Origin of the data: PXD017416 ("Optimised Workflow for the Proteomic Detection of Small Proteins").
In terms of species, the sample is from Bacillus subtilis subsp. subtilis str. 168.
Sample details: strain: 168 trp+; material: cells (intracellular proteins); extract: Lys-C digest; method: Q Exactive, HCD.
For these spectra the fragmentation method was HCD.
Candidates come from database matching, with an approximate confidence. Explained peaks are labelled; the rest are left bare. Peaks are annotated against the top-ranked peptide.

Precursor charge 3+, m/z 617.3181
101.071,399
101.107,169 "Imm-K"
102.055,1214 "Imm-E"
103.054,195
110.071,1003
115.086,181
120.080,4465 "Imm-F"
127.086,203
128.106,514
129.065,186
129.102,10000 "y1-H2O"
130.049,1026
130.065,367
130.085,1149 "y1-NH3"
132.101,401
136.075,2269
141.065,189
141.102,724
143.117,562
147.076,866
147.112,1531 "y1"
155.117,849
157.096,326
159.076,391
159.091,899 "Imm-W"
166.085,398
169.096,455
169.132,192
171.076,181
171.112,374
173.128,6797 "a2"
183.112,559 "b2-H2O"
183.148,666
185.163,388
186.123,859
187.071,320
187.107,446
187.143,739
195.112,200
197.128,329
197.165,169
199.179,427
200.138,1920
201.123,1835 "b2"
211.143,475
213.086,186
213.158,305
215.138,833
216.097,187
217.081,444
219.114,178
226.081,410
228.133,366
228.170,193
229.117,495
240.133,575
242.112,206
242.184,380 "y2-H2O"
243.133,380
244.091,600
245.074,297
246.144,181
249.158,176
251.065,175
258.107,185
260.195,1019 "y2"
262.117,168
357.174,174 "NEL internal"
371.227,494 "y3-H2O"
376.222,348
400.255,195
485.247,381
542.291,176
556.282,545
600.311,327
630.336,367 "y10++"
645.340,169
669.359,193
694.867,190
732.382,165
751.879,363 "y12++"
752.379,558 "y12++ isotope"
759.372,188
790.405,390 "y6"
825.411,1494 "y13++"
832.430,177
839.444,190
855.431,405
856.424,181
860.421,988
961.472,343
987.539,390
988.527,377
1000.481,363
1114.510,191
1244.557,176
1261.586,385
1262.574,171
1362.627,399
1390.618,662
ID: SIFNEARLETWNELK
Assignment confidence: secure
Could also be: n/a
Chemical formula: C83H128N22O26
Calculated mass: 1848.9370 Da
Source protein: Uncharacterized protein YuaE (yuaE, O32078)
Precursor neutral mass: 1848.932 Da